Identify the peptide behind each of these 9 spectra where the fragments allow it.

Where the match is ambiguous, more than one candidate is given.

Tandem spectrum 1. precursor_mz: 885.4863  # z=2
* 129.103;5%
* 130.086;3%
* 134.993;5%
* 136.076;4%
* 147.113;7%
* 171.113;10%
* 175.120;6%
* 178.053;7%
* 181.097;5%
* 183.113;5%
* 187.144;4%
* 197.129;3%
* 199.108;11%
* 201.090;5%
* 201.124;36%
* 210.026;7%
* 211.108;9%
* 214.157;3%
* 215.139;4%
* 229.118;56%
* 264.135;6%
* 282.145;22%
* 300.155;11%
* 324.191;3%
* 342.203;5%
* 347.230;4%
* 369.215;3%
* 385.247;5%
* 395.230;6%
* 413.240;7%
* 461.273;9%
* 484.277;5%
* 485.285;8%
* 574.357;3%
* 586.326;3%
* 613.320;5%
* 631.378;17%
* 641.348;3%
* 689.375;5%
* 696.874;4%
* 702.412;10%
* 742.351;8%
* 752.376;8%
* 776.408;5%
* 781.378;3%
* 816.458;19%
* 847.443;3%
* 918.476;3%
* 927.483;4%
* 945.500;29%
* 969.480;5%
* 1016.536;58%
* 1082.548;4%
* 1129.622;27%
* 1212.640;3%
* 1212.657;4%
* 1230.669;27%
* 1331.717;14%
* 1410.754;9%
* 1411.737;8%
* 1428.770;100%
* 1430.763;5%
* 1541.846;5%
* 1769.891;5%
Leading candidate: EVIPTTLAENAGLNSIK, probability 0.99
Formula: C77H132N20O27
Organism: Saccharomyces cerevisiae
Order not shown by the fragments: E1-V2, S15-I16
What each peak is: 1428.770 (y14), 1016.536 (y10), 229.118 (b2), 201.124 (a2), 945.500 (y9), 1230.669 (y12), 1129.622 (y11), 282.145 (internal PTT-H2O), 816.458 (y8), 631.378 (y6), 1331.717 (y13), 300.155 (internal PTT), 199.108 (internal PT), 702.412 (y7), 171.113 (internal GL), 211.108 (b2-H2O), 1410.754 (y14-H2O), 461.273 (y4), 1411.737 (y14-NH3), 413.240 (internal IPTT), 147.113 (y1), 1541.846 (y15), 342.203 (b3), 129.103 (y1-H2O), 613.320 (internal PTTLAE), 484.277 (internal PTTLA), 181.097 (internal PT-H2O), 927.483 (y9-H2O), 215.139 (internal TL), 347.230 (y3), 187.144 (internal TL-CO), 1212.657 (y12-H2O), 324.191 (b3-H2O), 641.348 (b6), 130.086 (y1-NH3), 197.129 (internal TL-H2O), 574.357 (y5)

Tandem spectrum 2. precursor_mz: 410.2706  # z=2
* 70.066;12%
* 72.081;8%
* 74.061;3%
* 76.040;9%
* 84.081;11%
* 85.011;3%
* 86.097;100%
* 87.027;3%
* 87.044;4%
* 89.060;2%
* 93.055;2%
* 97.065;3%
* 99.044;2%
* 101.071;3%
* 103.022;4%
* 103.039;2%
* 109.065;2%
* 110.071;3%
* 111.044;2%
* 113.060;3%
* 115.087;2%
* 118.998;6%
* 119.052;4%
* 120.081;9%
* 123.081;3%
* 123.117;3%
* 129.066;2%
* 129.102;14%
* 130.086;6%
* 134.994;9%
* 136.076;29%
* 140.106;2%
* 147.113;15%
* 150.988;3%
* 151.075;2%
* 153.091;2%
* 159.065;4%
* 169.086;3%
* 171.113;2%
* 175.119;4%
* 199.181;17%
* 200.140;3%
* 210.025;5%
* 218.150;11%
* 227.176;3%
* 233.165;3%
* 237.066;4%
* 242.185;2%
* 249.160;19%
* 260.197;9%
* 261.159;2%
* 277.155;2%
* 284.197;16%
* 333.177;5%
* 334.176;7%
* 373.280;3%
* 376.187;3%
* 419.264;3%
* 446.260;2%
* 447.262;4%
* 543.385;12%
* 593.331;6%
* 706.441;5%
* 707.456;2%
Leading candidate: LYGLLLK, probability 0.98
Formula: C41H70N8O9
Organism: Saccharomyces cerevisiae
Order not shown by the fragments: L1-Y2
What each peak is: 86.097 (immonium L/I), 136.076 (immonium Y), 249.160 (a2), 199.181 (internal LL-CO), 284.197 (internal GLL), 147.113 (y1), 129.102 (y1-H2O), 543.385 (y5), 84.081 (immonium K-NH3), 260.197 (y2), 334.176 (b3), 130.086 (y1-NH3), 447.262 (b4), 227.176 (internal LL), 419.264 (a4), 373.280 (y3), 171.113 (internal GL), 242.185 (y2-H2O), 277.155 (b2)

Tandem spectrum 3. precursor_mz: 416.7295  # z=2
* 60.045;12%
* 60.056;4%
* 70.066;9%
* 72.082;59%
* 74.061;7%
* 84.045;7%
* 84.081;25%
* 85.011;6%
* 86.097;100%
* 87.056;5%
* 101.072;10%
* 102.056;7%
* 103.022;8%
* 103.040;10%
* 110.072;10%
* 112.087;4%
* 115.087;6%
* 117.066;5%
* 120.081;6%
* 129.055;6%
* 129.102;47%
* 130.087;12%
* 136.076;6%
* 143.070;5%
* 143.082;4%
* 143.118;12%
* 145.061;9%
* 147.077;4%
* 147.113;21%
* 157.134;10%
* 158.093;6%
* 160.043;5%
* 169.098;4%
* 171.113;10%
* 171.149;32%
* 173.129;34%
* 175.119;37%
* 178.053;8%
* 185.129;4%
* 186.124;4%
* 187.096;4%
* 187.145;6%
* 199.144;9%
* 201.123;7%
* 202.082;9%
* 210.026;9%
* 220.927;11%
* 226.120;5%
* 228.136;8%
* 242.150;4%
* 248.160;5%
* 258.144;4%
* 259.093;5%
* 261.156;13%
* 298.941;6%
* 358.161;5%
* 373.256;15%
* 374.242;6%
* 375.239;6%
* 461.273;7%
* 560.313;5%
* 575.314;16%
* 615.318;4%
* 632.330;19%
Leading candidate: SGLNSNIK, probability 0.75; something else, probability 0.25
What each peak is: 86.097 (immonium L/I), 129.102 (y1-H2O), 84.081 (immonium K-NH3), 147.113 (y1), 575.314 (y5), 60.045 (a1), 130.087 (y1-NH3), 145.061 (b2), 461.273 (y4), 374.242 (y3), 117.066 (a2), 87.056 (immonium N), 258.144 (b3)

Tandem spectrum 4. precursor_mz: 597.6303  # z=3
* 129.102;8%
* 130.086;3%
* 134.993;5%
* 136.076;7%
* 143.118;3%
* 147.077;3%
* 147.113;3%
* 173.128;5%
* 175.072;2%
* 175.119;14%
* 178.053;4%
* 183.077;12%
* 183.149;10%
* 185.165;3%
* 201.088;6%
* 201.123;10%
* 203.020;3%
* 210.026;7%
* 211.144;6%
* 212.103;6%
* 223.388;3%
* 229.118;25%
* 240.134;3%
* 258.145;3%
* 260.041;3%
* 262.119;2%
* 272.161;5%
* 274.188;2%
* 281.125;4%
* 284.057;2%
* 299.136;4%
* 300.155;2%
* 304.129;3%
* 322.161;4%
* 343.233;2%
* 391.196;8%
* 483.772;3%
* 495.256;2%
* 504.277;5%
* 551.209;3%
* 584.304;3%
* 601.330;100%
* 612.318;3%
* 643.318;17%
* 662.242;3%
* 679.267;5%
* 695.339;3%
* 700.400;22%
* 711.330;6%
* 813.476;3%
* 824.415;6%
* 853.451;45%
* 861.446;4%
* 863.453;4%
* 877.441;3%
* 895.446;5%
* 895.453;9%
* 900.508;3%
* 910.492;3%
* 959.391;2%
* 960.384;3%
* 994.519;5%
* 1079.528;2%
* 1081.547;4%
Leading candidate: SSFNDQPNSIVPISER with an M+1 precursor, probability 0.99
Formula: C76H120N22O28
Organism: Saccharomyces cerevisiae
Order not shown by the fragments: F3-D5, P7-N8, S14-E15
What each peak is: 601.330 (y5), 700.400 (y6), 175.119 (y1), 391.196 (y3), 504.277 (y4), 679.267 (b6), 299.136 (internal PNS), 281.125 (internal PNS-H2O), 900.508 (y8), 304.129 (b3-H2O), 584.304 (y5-NH3), 662.242 (b6-NH3), 147.077 (a2), 813.476 (y7), 551.209 (b5), 175.072 (b2), 959.391 (b9-H2O)

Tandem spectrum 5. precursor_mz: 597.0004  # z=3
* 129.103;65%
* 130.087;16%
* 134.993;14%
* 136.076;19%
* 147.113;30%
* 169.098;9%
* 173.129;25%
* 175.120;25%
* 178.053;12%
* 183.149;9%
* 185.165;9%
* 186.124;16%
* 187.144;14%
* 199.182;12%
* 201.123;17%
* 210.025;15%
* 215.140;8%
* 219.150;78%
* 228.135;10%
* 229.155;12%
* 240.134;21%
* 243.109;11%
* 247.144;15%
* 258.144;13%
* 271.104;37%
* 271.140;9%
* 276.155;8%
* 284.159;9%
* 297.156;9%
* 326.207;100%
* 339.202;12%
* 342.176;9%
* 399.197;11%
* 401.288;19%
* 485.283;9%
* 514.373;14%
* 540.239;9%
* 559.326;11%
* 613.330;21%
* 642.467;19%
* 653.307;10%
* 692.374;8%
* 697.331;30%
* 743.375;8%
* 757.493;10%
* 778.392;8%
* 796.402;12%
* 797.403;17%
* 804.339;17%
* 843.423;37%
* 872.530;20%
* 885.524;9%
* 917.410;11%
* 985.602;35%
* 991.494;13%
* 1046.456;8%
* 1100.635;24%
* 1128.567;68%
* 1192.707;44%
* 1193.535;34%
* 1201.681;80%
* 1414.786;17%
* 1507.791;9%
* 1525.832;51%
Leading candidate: FVQNVTDIDDKIILR, probability 0.99
Formula: C80H133N21O25
Organism: Saccharomyces cerevisiae
Order not shown by the fragments: F1-V2, N4-V5
What each peak is: 1201.681 (y10), 219.150 (a2), 1525.832 (y13-NH3), 985.602 (y8), 175.120 (y1), 1100.635 (y9), 872.530 (y7), 642.467 (y5), 401.288 (y3), 1414.786 (y12), 247.144 (b2), 514.373 (y4), 757.493 (y6), 342.176 (internal VQN)

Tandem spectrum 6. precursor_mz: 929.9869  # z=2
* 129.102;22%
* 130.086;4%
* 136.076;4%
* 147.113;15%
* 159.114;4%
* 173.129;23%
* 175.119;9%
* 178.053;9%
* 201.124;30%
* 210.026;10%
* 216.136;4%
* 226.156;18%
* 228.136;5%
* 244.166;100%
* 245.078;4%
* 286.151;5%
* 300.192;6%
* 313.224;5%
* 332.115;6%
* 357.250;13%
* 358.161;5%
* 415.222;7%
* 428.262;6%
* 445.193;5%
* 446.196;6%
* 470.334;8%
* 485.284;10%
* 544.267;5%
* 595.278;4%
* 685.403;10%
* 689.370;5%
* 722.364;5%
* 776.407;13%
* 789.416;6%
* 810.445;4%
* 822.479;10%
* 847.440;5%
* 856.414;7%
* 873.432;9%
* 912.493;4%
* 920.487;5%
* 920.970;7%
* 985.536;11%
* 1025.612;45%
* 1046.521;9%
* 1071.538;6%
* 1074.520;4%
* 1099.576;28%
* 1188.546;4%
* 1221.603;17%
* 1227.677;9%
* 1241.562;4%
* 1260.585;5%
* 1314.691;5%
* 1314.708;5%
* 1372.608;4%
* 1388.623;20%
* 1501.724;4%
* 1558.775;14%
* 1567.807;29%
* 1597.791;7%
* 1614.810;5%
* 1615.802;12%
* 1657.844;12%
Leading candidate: SLVDESKNSNGGAELLPK with an M+1 precursor, probability 0.99
Formula: C78H132N22O30
Organism: Saccharomyces cerevisiae
Order not shown by the fragments: S1-L2, S9-N10, A13-E14
What each peak is: 244.166 (y2), 201.124 (b2), 1099.576 (y11), 173.129 (a2), 129.102 (y1-H2O), 1388.623 (b14), 226.156 (y2-H2O), 147.113 (y1), 1558.775 (y15), 357.250 (y3), 1615.802 (b16 isotope), 1657.844 (y16), 985.536 (y10), 873.432 (b8), 1227.677 (y12), 470.334 (y4), 1597.791 (b16-NH3), 856.414 (b17++), 920.970 (prec-NH3++), 415.222 (b4), 300.192 (b3), 1614.810 (b16), 847.440 (b17-H2O++), 920.487 (prec-H2O++), 1314.708 (y13), 722.364 (y14++), 544.267 (b5), 245.078 (internal DE), 1188.546 (b12), 1241.562 (b13-H2O), 1074.520 (b10), 130.086 (y1-NH3), 1501.724 (b15), 216.136 (internal SK)

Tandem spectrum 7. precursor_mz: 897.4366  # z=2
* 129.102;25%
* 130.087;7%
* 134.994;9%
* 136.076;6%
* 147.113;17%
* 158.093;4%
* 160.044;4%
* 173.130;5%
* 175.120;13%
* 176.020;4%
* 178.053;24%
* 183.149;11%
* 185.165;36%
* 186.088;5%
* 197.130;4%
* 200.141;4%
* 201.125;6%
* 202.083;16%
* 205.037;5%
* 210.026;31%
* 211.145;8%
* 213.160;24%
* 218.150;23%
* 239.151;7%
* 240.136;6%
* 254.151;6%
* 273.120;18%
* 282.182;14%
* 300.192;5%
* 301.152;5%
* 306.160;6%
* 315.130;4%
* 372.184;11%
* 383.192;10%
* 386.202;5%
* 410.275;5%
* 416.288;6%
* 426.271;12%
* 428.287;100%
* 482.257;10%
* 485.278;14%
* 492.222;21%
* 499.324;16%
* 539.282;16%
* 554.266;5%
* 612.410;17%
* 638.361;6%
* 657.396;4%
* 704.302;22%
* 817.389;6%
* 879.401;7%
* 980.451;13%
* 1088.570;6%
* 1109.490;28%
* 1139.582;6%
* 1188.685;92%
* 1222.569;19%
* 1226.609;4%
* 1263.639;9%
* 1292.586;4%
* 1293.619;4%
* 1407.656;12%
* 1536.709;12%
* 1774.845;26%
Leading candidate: QKENAIEYLPDGEMR with an M+1 precursor, probability 0.99
Formula: C76H121N21O27S
Organism: Saccharomyces cerevisiae
Order not shown by the fragments: Q1-K2, P10-D11, G12-E13
What each peak is: 1109.490 (y9), 704.302 (y6), 492.222 (y4), 1222.569 (y10), 980.451 (y8), 175.120 (y1), 1536.709 (y13), 1407.656 (y12), 383.192 (internal LPDG), 239.151 (b2-H2O), 817.389 (y7), 136.076 (immonium Y), 306.160 (y2), 240.136 (b2-NH3), 386.202 (b3), 554.266 (b5-NH3), 158.093 (y1-NH3), 315.130 (internal ENA), 1293.619 (y11)

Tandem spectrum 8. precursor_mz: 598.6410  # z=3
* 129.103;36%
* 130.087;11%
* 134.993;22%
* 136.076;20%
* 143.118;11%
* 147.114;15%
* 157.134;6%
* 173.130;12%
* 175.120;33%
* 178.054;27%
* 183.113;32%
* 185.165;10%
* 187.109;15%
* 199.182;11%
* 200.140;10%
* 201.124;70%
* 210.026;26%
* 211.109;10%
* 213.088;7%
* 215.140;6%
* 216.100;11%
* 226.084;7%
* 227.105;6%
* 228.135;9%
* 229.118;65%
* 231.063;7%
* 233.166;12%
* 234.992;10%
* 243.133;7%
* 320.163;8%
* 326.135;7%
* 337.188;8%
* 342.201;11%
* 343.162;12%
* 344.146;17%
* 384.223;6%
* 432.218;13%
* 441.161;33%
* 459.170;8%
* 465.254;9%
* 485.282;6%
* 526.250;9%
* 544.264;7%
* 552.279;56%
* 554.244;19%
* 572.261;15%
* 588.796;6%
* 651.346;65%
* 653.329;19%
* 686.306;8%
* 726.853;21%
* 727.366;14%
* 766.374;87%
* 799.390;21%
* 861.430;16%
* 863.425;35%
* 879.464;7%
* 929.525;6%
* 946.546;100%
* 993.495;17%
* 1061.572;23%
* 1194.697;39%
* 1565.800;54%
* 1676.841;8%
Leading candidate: VELFEDDPIEYIRR, probability 0.99
Formula: C81H124N20O26
Organism: Saccharomyces cerevisiae
Order not shown by the fragments: V1-E2, P8-R13
What each peak is: 946.546 (y7), 201.124 (a2), 229.118 (b2), 1565.800 (y12), 175.120 (y1), 1061.572 (y8), 726.853 (y11++), 136.076 (immonium Y), 653.329 (y10++), 342.201 (b3), 211.109 (b2-H2O), 1676.841 (y13-H2O), 588.796 (y9++), 929.525 (y7-NH3)

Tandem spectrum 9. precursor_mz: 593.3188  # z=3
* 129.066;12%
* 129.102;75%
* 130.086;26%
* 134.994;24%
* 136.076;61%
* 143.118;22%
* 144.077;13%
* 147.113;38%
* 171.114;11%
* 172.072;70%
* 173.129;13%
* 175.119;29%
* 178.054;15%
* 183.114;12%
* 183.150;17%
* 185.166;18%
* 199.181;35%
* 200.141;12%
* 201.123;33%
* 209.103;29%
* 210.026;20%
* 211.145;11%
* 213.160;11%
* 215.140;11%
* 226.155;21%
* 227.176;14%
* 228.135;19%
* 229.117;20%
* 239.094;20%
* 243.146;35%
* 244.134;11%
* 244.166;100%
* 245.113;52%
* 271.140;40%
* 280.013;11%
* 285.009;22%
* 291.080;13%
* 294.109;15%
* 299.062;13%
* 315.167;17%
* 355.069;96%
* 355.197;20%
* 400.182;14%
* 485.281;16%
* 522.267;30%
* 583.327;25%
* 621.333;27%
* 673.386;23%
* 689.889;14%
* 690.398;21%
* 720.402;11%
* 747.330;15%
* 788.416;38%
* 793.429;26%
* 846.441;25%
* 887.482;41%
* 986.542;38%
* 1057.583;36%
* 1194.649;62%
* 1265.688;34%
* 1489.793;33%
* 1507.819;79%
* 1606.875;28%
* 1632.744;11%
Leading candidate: (carb)-GAVELAHAVVDATKEPK, probability 0.85; something else, probability 0.15
Formula: C77H128N22O26
Organism: Saccharomyces cerevisiae
Order not shown by the fragments: G1-A2, A12-E15
What each peak is: 244.166 (y2), 1507.819 (y14), 129.102 (y1-H2O), 172.072 (b2), 1194.649 (y11), 887.482 (y8), 271.140 (b3), 986.542 (y9), 147.113 (y1), 788.416 (y7), 1057.583 (y10), 243.146 (a3), 1265.688 (y12), 201.123 (internal VE-CO), 1489.793 (y14-H2O), 209.103 (internal AH), 1606.875 (y15), 130.086 (y1-NH3), 673.386 (y6), 143.118 (internal AV-CO), 226.155 (y2-H2O), 229.117 (internal VE), 355.197 (y3-H2O), 400.182 (b4), 689.889 (y13++), 144.077 (a2), 171.114 (internal AV)

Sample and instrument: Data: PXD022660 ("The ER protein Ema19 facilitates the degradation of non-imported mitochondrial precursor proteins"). The study covers Chlamydomonas reinhardtii and Saccharomyces cerevisiae. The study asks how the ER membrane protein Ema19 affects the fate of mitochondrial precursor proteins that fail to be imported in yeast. Yeast grown in full glucose medium, glass-bead lysis, GFP-Trap pull-down, on-bead trypsin digest, C18 stage tips; 30 cm C18 column, 90 min gradient, Q Exactive HF, data-dependent top15 HCD. Proteolysis: trypsin. The data come from Q Exactive HF. Where isotope peaks gave a fragment's charge, it was converted to its singly charged m/z.